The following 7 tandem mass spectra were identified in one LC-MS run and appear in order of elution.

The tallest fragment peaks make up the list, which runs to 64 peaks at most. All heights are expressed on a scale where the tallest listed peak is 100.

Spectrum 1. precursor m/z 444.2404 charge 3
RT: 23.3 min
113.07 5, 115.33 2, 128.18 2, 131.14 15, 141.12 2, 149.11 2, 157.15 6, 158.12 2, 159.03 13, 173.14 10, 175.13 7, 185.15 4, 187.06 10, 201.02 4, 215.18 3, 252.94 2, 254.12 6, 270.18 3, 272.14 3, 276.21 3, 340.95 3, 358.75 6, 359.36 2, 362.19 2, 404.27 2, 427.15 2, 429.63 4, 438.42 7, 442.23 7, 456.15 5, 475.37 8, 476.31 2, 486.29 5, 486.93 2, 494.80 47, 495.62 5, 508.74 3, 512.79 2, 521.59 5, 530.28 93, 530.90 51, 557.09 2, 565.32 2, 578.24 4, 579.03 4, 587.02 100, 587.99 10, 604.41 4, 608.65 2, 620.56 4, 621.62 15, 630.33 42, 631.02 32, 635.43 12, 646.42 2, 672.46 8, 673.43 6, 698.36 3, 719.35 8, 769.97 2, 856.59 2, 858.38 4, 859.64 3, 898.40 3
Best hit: ASLAIRDEAQTR, probability 99%
Mods: none | Calculated monoisotopic mass: 1329.7001 Da | Bonds covered: 11 of 11 | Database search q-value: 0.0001
Peak annotations: 131.14 (a2), 141.12 (b2-H2O), 157.15 (y1-H2O), 159.03 (b2), 175.13 (y1), 254.12 (b3-H2O), 272.14 (b3), 276.21 (y2), 404.27 (y3), 456.15 (b5), 475.37 (y4), 476.31 (y4 isotope), 494.80 (y8++), 530.28 (y9++), 587.02 (y10++), 604.41 (y5), 621.62 (y11-H2O++), 630.33 (y11++), 719.35 (y6)

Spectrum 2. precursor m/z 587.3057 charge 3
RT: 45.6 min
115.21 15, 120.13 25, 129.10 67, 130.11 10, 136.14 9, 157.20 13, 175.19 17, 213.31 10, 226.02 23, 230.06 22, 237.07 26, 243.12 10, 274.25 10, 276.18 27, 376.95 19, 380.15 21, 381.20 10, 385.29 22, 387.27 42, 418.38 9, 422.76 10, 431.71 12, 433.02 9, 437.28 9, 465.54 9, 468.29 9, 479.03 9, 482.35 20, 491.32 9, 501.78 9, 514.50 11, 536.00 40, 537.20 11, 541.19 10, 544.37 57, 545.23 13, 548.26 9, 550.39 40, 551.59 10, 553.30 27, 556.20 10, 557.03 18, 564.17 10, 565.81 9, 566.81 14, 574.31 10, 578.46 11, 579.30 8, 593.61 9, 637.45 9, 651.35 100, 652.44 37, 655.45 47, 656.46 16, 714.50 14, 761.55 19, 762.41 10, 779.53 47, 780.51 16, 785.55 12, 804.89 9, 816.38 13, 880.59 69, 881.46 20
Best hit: FKTYDPQTQTYIVR, probability 99%
Mods: none | Calculated monoisotopic mass: 1758.8941 Da | Bonds covered: 10 of 13 | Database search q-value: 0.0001
Peak annotations: 120.13 (imm(F)), 136.14 (imm(Y)), 157.20 (y1-H2O), 175.19 (y1), 274.25 (y2), 276.18 (b2), 376.95 (b6++), 387.27 (y3), 491.32 (b8++), 550.39 (y4), 553.30 (y9++), 637.45 (b5-H2O), 651.35 (y5), 652.44 (y5 isotope), 655.45 (b5), 656.46 (b5 isotope), 779.53 (y6), 780.51 (y6 isotope), 880.59 (y7), 881.46 (y7 isotope)

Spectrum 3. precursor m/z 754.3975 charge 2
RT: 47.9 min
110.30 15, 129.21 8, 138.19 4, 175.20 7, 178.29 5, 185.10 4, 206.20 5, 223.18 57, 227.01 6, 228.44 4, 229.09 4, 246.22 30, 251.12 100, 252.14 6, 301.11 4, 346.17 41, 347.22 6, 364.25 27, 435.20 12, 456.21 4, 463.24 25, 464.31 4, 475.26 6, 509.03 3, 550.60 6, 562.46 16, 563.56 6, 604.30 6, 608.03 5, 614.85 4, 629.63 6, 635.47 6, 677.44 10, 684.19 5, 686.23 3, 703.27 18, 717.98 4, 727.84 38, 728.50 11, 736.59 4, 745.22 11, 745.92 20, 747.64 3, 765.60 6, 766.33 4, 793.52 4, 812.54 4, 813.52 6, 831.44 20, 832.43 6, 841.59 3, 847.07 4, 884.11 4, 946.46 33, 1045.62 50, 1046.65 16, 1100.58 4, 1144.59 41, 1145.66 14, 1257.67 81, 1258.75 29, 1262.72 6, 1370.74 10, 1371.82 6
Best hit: HLLVVDQVENDAR, probability 99%
Mods: none | Calculated monoisotopic mass: 1506.7791 Da | Bonds covered: 11 of 12 | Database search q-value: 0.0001
Peak annotations: 175.20 (y1), 223.18 (a2), 229.09 (y2-NH3), 246.22 (y2), 251.12 (b2), 346.17 (b3-H2O), 364.25 (b3), 435.20 (a4), 463.24 (b4), 464.31 (b4 isotope), 475.26 (y4), 562.46 (b5), 563.56 (b5 isotope), 604.30 (y5), 677.44 (b6), 703.27 (y6), 745.22 (precursor-H2O++), 813.52 (y7-H2O), 831.44 (y7), 832.43 (y7 isotope), 946.46 (y8), 1045.62 (y9), 1046.65 (y9 isotope), 1144.59 (y10), 1145.66 (y10 isotope), 1257.67 (y11), 1258.75 (y11 isotope), 1262.72 (b11), 1370.74 (y12), 1371.82 (y12 isotope)

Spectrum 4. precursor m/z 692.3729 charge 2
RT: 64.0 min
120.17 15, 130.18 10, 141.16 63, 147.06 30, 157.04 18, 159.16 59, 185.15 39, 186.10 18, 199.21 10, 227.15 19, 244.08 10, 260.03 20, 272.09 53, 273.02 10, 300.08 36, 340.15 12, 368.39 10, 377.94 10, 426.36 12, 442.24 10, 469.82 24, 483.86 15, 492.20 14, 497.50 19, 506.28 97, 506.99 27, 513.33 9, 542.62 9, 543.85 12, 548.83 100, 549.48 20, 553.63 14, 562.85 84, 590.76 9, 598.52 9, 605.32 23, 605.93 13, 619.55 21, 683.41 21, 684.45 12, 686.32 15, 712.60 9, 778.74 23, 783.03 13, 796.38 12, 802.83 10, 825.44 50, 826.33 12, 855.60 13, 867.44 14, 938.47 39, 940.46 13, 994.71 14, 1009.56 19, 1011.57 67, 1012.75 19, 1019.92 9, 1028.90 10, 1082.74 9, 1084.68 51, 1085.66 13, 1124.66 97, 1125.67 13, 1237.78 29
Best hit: IWGADRPSGALLAG, probability 99%
Mods: none | Calculated monoisotopic mass: 1382.7306 Da | Bonds covered: 6 of 13 | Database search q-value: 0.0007
Peak annotations: 147.06 (y2), 159.16 (imm(W)), 272.09 (a2), 300.08 (b2), 426.36 (y5-H2O), 506.28 (b10++), 562.85 (b11++), 619.55 (b12++), 683.41 (precursor-H2O++), 796.38 (b7), 940.46 (b9), 1009.56 (y11-H2O), 1011.57 (b10), 1012.75 (b10 isotope), 1084.68 (y12), 1085.66 (y12 isotope), 1124.66 (b11), 1125.67 (b11 isotope), 1237.78 (b12)

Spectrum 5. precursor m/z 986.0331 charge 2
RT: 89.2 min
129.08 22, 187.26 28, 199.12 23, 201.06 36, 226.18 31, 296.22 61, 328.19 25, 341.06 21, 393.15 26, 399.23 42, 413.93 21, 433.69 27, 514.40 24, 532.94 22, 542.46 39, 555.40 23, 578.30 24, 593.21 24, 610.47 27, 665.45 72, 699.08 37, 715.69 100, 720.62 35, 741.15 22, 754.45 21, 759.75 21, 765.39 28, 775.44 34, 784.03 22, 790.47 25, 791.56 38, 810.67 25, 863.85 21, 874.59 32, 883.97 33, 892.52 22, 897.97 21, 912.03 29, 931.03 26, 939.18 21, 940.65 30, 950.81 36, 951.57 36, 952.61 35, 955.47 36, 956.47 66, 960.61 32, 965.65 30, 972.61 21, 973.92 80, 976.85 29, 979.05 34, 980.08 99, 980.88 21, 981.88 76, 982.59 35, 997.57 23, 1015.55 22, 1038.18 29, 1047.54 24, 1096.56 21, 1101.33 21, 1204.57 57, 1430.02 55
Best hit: LTVIDPQGEQVADLVAFR, probability 90%
Mods: none | Calculated monoisotopic mass: 1970.0473 Da | Bonds covered: 5 of 17 | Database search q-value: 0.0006
Peak annotations: 187.26 (a2), 296.22 (b3-H2O), 393.15 (y3), 514.40 (a5), 542.46 (b5), 715.69 (y13++), 720.62 (y6), 791.56 (y7), 1204.57 (y11), 1430.02 (y13)

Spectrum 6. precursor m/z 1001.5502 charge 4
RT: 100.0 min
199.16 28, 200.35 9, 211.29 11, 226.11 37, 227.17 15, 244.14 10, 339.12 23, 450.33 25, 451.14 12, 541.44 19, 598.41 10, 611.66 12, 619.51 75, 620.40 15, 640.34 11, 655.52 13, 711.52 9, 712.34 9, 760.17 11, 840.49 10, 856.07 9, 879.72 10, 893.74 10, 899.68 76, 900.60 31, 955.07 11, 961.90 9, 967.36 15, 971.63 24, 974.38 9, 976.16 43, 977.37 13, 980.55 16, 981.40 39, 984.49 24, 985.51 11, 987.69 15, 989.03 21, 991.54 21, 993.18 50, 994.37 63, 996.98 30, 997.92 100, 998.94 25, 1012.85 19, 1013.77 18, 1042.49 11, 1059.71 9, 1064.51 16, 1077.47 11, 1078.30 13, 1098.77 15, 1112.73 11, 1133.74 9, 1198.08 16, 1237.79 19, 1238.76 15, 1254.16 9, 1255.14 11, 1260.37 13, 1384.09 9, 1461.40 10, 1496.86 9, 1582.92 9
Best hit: IIQDQLQVFVNFEEPRKEEAAPLAPQLPFNPALLK, probability 90%
Mods: none | Calculated monoisotopic mass: 4002.1619 Da | Bonds covered: 9 of 34 | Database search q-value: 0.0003
Peak annotations: 199.16 (a2), 450.33 (y8++), 541.44 (y5), 598.41 (b5), 619.51 (y11++), 655.52 (y6), 711.52 (b6), 760.17 (y14++), 899.68 (y8), 900.60 (y8 isotope), 1012.85 (y9), 1237.79 (y11), 1238.76 (y11 isotope), 1384.09 (b24++), 1582.92 (y28++)

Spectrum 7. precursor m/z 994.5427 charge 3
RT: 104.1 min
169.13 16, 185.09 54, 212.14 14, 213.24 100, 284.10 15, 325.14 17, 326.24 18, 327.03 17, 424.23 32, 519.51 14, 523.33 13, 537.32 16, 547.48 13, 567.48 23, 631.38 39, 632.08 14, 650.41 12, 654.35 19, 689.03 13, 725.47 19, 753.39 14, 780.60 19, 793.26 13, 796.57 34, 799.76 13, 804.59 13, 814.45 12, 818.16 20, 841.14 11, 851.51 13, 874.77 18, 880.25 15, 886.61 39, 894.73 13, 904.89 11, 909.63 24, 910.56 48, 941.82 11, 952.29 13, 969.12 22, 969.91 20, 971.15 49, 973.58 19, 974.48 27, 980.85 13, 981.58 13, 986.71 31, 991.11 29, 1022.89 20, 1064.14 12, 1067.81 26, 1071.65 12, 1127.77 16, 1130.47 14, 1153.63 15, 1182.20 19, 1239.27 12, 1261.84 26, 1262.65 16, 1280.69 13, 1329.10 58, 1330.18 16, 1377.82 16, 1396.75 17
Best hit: LVLPGGIVVEQAEAASADPAALIAASPWHK, probability 99%
Mods: none | Calculated monoisotopic mass: 2980.6022 Da | Bonds covered: 13 of 29 | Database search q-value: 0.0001
Peak annotations: 213.24 (b2), 519.51 (b6-H2O), 537.32 (b6), 547.48 (y10++), 567.48 (y4), 631.38 (y12++), 650.41 (b7), 654.35 (y5), 689.03 (y13++ or b14++), 725.47 (y6), 796.57 (y7), 886.61 (y27+++), 894.73 (y18-H2O++), 909.63 (y8), 980.85 (b21++), 1067.81 (y21++), 1261.84 (y12), 1262.65 (y12 isotope), 1329.10 (y27++)

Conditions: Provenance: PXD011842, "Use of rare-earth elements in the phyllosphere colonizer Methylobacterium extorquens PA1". The sample was taken from Methylorubrum extorquens PA1. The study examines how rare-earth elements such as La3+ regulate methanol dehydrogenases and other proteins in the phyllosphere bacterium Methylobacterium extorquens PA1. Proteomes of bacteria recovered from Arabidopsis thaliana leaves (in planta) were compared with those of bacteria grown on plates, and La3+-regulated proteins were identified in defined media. Cells lysed in 8 M urea by sonication, reduced with TCEP, alkylated with iodoacetamide, trypsin-digested, C18-desalted; nanoLC on a 50 cm EASY-Spray C18 column, Orbitrap Fusion DDA top-speed with HCD and ion-trap MS2. Conditions of this sample: strain: PA1; material: bacterial cells; setting: in planta (Arabidopsis thaliana phyllosphere). Protease for the digest: trypsin. Spectra were recorded on Orbitrap Fusion using HCD fragmentation. The fragment scans are low resolution (about ±0.5 m/z).